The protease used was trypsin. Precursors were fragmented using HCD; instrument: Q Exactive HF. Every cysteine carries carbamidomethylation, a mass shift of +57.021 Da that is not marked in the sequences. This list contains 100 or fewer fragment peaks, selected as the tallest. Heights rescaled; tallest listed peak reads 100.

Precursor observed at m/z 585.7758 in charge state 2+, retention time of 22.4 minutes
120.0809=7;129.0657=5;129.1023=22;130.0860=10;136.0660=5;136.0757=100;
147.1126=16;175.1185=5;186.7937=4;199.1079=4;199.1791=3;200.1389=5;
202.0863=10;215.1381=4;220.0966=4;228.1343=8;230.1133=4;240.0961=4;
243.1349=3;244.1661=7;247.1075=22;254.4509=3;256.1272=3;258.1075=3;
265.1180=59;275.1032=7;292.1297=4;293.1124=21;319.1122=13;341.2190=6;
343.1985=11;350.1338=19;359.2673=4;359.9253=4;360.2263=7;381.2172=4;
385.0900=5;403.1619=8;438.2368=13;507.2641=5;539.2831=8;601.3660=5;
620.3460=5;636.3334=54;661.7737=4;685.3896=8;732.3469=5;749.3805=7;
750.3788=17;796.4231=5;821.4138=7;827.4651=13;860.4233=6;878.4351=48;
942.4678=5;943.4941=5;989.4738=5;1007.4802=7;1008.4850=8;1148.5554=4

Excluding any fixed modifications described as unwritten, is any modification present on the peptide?
No.

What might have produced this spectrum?
YEGANPTGSFK, probability 0.99

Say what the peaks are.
{"120.08": "imm(F)", "129.07": "int(GA)", "129.10": "y1-H2O", "130.09": "y1-NH3", "136.08": "imm(Y)", "147.11": "y1", "199.11": "int(PT)", "240.10": "int(EGA-H2O)", "256.13": "int(PTG)", "258.11": "int(EGA)", "265.12": "a2", "275.10": "b2-H2O", "292.13": "int(GSF)", "293.11": "b2", "350.13": "b3", "381.22": "y3", "403.16": "b4-H2O", "438.24": "y4", "539.28": "y5", "636.33": "y6", "750.38": "y7", "821.41": "y8", "860.42": "y9-H2O", "878.44": "y9", "989.47": "y10-H2O", "1007.48": "y10"}